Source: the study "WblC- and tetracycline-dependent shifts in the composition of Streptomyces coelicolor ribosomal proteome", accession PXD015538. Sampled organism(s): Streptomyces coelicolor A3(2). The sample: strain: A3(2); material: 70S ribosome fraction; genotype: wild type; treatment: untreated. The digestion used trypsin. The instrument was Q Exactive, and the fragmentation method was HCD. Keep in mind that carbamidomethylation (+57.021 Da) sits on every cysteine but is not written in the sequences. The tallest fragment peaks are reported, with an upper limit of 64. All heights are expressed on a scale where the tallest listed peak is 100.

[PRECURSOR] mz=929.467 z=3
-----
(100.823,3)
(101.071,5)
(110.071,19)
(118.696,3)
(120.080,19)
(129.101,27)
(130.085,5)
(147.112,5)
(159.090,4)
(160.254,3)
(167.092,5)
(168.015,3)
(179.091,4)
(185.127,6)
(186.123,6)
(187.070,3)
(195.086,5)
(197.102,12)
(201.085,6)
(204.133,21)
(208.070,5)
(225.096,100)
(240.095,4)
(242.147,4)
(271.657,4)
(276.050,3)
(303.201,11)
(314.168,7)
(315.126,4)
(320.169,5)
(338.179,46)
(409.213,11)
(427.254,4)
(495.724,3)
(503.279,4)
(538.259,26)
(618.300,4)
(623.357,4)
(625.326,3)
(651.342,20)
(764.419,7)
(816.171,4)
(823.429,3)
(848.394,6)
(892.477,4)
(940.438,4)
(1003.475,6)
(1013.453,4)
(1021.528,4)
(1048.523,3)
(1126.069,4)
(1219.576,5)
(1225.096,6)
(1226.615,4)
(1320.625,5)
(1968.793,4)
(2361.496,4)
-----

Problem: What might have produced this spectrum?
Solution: SHIAEILQQEGFITGWKTEDAEVGK - very strong

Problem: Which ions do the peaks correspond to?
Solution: 101.071 [imm(Q)] | 110.071 [imm(H)] | 120.080 [imm(F)] | 129.101 [y1-H2O] | 130.085 [y1-NH3] | 147.112 [y1] | 159.090 [imm(W)] | 185.127 [int. IA] | 186.123 [y2-H2O] | 187.070 [int. EG] | 197.102 [a2] | 201.085 [int. AE] | 204.133 [y2] | 225.096 [b2] | 242.147 [int. LQ] | 303.201 [y3] | 314.168 [int. IAE] | 315.126 [int. QEG] | 320.169 [b3-H2O] | 338.179 [b3] | 409.213 [b4] | 427.254 [int. IAEI] | 503.279 [y5] | 538.259 [b5] | 618.300 [y6] | 651.342 [b6] | 764.419 [b7] | 848.394 [y8] | 892.477 [b8] | 1003.475 [y18-NH3²⁺] | 1219.576 [y11] | 1225.096 [y22²⁺] | 1320.625 [y12]

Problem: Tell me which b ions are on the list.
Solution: b2, b3, b4, b5, b6, b7 and b8.

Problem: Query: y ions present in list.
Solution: y1, y2, y3, y5, y6, y8, y11, y12 and y22.